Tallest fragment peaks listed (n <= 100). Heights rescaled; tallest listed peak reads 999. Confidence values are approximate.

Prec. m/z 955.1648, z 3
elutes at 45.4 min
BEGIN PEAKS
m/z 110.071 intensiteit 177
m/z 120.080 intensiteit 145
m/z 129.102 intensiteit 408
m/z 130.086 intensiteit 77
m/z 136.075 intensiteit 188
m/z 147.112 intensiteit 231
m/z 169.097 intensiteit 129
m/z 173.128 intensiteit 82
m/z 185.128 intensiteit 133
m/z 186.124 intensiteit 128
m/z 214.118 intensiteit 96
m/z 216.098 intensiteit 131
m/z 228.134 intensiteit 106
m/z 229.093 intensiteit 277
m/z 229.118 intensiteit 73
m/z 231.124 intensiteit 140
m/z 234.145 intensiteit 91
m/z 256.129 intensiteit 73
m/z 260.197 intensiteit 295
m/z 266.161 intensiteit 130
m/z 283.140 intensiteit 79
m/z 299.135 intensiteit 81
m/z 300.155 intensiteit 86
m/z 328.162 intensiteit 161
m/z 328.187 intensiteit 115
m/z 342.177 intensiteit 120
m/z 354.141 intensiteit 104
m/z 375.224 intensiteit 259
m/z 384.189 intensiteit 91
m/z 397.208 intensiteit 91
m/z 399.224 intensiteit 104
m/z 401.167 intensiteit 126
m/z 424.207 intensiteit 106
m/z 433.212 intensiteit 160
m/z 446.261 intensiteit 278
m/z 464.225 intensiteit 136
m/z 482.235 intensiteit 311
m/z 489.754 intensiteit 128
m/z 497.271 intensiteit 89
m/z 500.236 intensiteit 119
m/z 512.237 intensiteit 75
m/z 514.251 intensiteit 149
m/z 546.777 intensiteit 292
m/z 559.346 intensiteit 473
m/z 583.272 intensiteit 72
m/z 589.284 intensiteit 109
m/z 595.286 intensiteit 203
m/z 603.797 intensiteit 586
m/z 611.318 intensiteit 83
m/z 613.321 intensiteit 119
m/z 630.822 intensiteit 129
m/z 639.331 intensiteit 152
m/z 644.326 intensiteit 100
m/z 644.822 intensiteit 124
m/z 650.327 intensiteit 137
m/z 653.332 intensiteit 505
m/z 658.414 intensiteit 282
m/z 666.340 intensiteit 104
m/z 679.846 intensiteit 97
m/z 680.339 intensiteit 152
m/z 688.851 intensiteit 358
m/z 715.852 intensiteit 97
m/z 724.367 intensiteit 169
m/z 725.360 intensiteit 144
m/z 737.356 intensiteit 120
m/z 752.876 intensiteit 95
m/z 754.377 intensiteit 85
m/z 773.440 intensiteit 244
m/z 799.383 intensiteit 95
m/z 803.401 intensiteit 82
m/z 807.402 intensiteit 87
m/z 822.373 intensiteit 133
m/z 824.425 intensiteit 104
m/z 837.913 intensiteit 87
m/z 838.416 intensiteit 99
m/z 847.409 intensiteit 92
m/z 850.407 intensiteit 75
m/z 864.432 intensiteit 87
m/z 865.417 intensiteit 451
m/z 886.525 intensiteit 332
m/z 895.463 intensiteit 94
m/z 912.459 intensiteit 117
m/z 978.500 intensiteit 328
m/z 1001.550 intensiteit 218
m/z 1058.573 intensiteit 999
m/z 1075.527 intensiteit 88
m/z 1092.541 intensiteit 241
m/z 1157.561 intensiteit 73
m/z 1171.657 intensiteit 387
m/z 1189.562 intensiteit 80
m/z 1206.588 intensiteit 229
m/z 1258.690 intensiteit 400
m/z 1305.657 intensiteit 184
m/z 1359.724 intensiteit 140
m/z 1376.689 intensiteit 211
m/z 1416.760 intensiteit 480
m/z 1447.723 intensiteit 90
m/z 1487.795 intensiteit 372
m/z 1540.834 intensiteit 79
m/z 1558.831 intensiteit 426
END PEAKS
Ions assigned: y1 +K 147.112, y2 +L 260.197, y3 +D 375.224, y4 +A 446.261, y5 +L 559.346, y6 +V 658.414, y7 +D 773.440, y8 +L 886.525, y9 +D 1001.550, y10 +G 1058.573, y11 +L 1171.657, y12 +S 1258.690, y14 +GT 1416.760, y15 +A 1487.795, y16 +A 1558.831, b2 +KH 266.161, b4 +SE 482.235, b6 +PA 650.327, b7 +S 737.356, b8 +Q 865.417, b8^2 433.212, b9 +I 978.500, b9^2 489.754, b10 +N 1092.541, b10^2 546.777, b11 +N 1206.588, b11^2 603.797, b12 +V 1305.657, b12^2 653.332, b13 +A 1376.689, b13^2 688.851, b14 +A 1447.723, b14^2 724.367, b15^2 +G 752.876, b16^2 +T 803.401, y1-H2O 129.102, y1-NH3 130.086, y16-H2O 1540.834, b4-H2O 464.225, b8-H2O 847.409, b8-H2O^2 424.207, b11-NH3 1189.562, b11-NH3^2 595.286, b12-H2O^2 644.326, b12-NH3^2 644.822, b13-H2O^2 679.846, b13-NH3^2 680.339, b14-NH3^2 715.852, b17-H2O^2 837.913, int. PA 169.097, int. LA 185.128, int. NV-CO 186.124, int. NV 214.118, int. SQ 216.098, int. IN 228.134, int. NN 229.093, int. DL 229.118, int. PAS 256.129, int. LAD 300.155, int. NNV 328.162, int. LDV 328.187, int. INN 342.177, int. HSE 354.141, int. PASQ 384.189, int. LGDL 399.224, int. GDLD 401.167, int. PASQI 497.271, int. PASQIN 611.318, imm. H 110.071, b17-H2O^2 M+1 838.416
Possible peptides:
1. KHSEPASQINNVAAGTSLGDLDVLADLK (confidence 0.99)
Formula: C122H203N35O44
Precursor error: +0.1 ppm
Intensity explained: 82%
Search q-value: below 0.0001
Measured neutral mass: 2862.473 Da
Stretches of unproven order: K1-H2, S3-E4, P5-A6

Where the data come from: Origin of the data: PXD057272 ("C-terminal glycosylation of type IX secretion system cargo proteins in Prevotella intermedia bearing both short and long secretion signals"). Sample source (organism): Prevotella intermedia ATCC 25611 = DSM 20706. Conditions of this sample: strain: ATCC 25611; medium: brain-heart infusion and tryptic soy broth with hemin, vitamin K and cysteine; time: 24 h growth. For digestion, trypsin was used. Which instrument? Orbitrap Fusion Lumos.